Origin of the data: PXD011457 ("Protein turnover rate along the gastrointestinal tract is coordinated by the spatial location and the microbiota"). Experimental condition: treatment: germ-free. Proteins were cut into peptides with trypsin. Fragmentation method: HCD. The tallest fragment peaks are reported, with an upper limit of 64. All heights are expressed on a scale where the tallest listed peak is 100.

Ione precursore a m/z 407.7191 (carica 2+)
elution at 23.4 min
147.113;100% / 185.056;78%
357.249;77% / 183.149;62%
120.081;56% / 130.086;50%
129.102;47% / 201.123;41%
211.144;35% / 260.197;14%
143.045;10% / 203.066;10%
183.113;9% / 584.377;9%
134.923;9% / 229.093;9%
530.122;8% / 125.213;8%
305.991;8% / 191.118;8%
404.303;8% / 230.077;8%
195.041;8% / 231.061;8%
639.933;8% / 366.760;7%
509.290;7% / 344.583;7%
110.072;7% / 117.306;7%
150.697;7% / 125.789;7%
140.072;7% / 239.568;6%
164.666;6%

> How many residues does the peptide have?
It contains 7 residues.

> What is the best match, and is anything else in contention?
DDNLPIK - 90%

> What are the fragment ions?
129.102 → y_1-18
130.086 → y_1-17
147.113 → y_1
203.066 → a_2
231.061 → b_2
260.197 → y_2
357.249 → y_3
584.377 → y_5